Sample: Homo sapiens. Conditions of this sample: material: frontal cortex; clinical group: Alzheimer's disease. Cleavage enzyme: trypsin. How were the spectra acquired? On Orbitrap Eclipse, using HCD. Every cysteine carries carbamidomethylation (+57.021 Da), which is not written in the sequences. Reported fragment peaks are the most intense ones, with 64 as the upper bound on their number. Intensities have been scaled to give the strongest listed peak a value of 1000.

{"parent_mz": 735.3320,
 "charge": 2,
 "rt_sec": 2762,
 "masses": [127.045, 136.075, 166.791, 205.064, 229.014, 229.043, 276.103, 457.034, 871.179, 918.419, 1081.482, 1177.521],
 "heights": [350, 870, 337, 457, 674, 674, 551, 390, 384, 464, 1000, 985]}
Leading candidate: GM[+15.9949]ALYEEEQVER [highly likely]
Modifications: oxidation on M2; Monoisotopic mass: 1468.6504 Da; Intensity explained: 61%; Bond coverage: 4 of 11; Protein: Rabphilin-3A (RPH3A, Q9Y2J0); Order not shown by the fragments: G1-M2, E6-R12
Annotation: 1081.482 y8, 1177.521 y9-NH3, 136.075 imm. Y, 276.103 b3, 918.419 y7, 205.064 b2